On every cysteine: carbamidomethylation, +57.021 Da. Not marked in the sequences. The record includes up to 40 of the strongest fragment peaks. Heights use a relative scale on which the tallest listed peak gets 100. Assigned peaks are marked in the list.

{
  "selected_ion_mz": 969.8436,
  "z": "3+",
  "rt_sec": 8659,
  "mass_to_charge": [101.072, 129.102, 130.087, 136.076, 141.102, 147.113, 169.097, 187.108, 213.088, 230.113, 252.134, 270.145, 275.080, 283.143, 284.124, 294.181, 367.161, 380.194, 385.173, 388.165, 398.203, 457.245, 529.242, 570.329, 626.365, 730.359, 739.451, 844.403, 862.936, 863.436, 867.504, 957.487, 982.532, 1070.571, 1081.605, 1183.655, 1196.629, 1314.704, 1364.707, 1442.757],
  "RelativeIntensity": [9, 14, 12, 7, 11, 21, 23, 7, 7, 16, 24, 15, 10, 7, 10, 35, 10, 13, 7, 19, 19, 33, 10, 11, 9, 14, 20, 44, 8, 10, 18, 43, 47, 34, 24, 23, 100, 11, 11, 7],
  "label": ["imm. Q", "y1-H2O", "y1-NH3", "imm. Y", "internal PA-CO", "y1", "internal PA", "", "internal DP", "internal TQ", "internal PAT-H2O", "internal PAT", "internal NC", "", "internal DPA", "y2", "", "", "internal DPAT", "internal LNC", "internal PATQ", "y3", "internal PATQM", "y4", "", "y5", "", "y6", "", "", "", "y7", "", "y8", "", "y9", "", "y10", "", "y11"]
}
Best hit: GLIKEALENIDPATQMLILNCIYFK
Conf.: 0.90
Modified residues: only the fixed ones
Calculated monoisotopic mass: 2906.5286 Da
Precursor mass error: -6.7 ppm
Intensity explained: 63%
Bond coverage: 11 of 24
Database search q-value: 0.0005
Source protein: Heparin cofactor 2 (Serpind1, P49182)
Protein positions: 251-275

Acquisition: Organisms in this study: Homo sapiens and Mus musculus. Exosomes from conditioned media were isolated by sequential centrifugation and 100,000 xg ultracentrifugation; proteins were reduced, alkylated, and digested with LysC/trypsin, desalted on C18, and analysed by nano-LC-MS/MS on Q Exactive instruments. Sample details: material: exosomes from cell culture supernatant; extract: sequential ultracentrifugation, tryptic digest. Enzyme: trypsin. Acquired with HCD fragmentation.